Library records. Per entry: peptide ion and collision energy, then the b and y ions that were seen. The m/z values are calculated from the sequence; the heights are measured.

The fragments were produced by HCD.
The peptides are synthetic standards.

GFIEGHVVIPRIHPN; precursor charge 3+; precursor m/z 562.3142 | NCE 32
133.061: 44 = y1
205.097: 30 = b2
230.114: 100 = y2
318.181: 12 = b3
367.172: 2 = y3
447.224: 2 = b4
522.819: 7 = y9++
591.349: 13 = y10++
603.343: 6 = b11++
619.859: 34 = y11++
636.358: 4 = y5
659.885: 3 = b12++
684.381: 45 = y12++
728.415: 36 = b13++
733.410: 29 = y6
740.373: 6 = b7
740.923: 34 = y13++
839.441: 5 = b8
846.494: 15 = y7
945.563: 32 = y8
952.525: 5 = b9
1044.631: 15 = y9

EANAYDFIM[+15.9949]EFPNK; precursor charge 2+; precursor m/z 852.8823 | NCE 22
147.113: 5 = y1
201.087: 4 = b2
261.156: 5 = y2
315.130: 20 = b3
358.208: 100 = y3
386.167: 30 = b4
505.277: 30 = y4
549.230: 17 = b5
634.320: 14 = y5
660.302: 7 = y10++
664.257: 8 = b6
695.821: 4 = y11++
752.842: 18 = y12++
781.355: 35 = y6
788.361: 4 = y13++
811.326: 7 = b7
894.439: 24 = y7
924.410: 7 = b8
1041.507: 30 = y8
1071.445: 4 = b9
1156.534: 79 = y9
1200.488: 10 = b10
1319.598: 64 = y10
1347.556: 25 = b11
1390.635: 15 = y11
1504.678: 4 = y12
1558.652: 2 = b13

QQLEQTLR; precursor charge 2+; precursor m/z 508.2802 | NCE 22
175.119: 26 = y1
257.124: 26 = b2
288.203: 21 = y2
323.680: 3 = y5++
370.208: 6 = b3
380.222: 36 = y6++
389.251: 64 = y3
444.251: 4 = y7++
517.309: 100 = y4
646.352: 90 = y5
759.436: 78 = y6
887.495: 3 = y7

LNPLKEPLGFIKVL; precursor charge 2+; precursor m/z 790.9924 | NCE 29
228.134: 42 = b2
231.170: 6 = y2
325.187: 14 = b3
359.265: 29 = y3
438.271: 9 = b4
453.276: 1 = b8++
472.349: 6 = y4
555.321: 6 = b10++
566.366: 3 = b5
572.360: 5 = y10++
628.902: 2 = y11++
675.911: 6 = b12++
676.439: 5 = y6
677.429: 100 = y12++
695.409: 20 = b6
725.445: 49 = b13++
734.450: 11 = y13++
886.576: 22 = y8
905.545: 3 = b8
962.567: 3 = b9
1015.619: 13 = y9
1109.635: 18 = b10
1143.714: 15 = y10
1222.719: 33 = b11
1256.798: 4 = y11
1350.814: 2 = b12
1353.850: 20 = y12

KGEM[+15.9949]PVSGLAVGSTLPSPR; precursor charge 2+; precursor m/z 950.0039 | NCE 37
175.119: 10 = y1
186.124: 7 = b2
272.172: 11 = y2
315.166: 12 = b3
359.204: 4 = y3
456.257: 29 = y4
457.259: 4 = y9++
462.202: 7 = b4
569.341: 11 = y5
658.323: 4 = b6
670.388: 4 = y6
719.407: 3 = y15++
757.420: 5 = y7
814.442: 38 = y8
913.510: 26 = y9
984.547: 42 = y10
1097.631: 14 = y11
1154.653: 50 = y12
1241.685: 81 = y13
1340.753: 17 = y14
1437.806: 100 = y15

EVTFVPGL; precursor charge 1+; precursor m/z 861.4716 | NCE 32
229.118: 26 = b2
286.176: 100 = y3
330.166: 52 = b3
385.245: 12 = y4
477.234: 67 = b4
576.303: 13 = b5

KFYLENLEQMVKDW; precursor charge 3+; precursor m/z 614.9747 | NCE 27
205.097: 12 = y1
276.171: 7 = b2
320.124: 23 = y2
339.668: 10 = y5++
341.184: 5 = b5++
398.205: 14 = b6++
403.697: 16 = y6++
439.234: 15 = b3
448.219: 73 = y3
454.747: 14 = b7++
468.218: 6 = y7++
519.269: 14 = b8++
524.760: 3 = y8++
547.287: 70 = y4
552.318: 28 = b4
581.782: 1 = y9++
583.298: 11 = b9++
646.303: 1 = y10++
648.818: 5 = b10++
678.328: 71 = y5
681.361: 31 = b5
795.404: 100 = b6
806.387: 80 = y6
819.913: 25 = b13++
857.911: 2 = y13++
908.488: 66 = b7
935.429: 27 = y7
1037.530: 27 = b8
1048.513: 1 = y8
1165.589: 14 = b9
1296.629: 3 = b10
1395.698: 2 = b11

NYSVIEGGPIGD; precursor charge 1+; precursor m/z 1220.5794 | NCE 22
278.114: 4 = b2
365.146: 2 = b3
401.203: 27 = y4
458.225: 21 = y5
464.214: 15 = b4
515.246: 38 = y6
577.298: 18 = b5
644.289: 90 = y7
706.341: 42 = b6
757.373: 68 = y8
763.362: 26 = b7
820.384: 64 = b8
856.441: 15 = y9
917.436: 7 = b9
943.473: 28 = y10
1030.520: 100 = b10
1087.542: 41 = b11
1106.536: 7 = y11

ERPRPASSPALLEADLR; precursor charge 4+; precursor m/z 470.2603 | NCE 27
175.119: 3 = y1
288.203: 21 = y2
358.701: 3 = y6++
403.230: 6 = y3
441.233: 7 = b8++
474.267: 17 = y4
525.278: 63 = b10++
581.820: 100 = b11++
603.310: 36 = y5
638.362: 18 = b12++
702.883: 3 = b13++
716.394: 12 = y6

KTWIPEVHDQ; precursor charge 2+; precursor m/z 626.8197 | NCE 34
147.076: 74 = y1
230.150: 12 = b2
262.103: 7 = y2
399.162: 50 = y3
416.229: 5 = b3
496.272: 4 = b8++
498.231: 18 = y4
529.313: 11 = b4
553.785: 5 = b9++
724.326: 100 = y6
837.410: 13 = y7
854.477: 4 = b7
1023.489: 10 = y8
1106.563: 5 = b9
1124.537: 8 = y9

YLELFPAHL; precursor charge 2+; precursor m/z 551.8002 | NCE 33
269.161: 50 = y2
277.155: 54 = b2
340.198: 8 = y3
406.197: 20 = b3
437.251: 100 = y4
519.281: 6 = b4
584.319: 53 = y5
697.403: 23 = y6
826.446: 47 = y7
939.530: 16 = y8

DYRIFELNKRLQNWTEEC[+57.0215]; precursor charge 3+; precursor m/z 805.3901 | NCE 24
179.048: 100 = y1
308.091: 29 = y2
437.134: 10 = y3
538.181: 11 = y4
668.362: 9 = b10++
682.325: 3 = y10++
724.261: 6 = y5
724.904: 5 = b11++
788.933: 29 = b12++
795.888: 13 = y12++
824.394: 8 = b6
838.304: 4 = y6
845.955: 21 = b13++
937.478: 4 = b7
938.995: 36 = b14++
989.518: 34 = b15++
1051.521: 2 = b8
1054.040: 74 = b16++
1118.561: 79 = b17++
1235.547: 2 = y9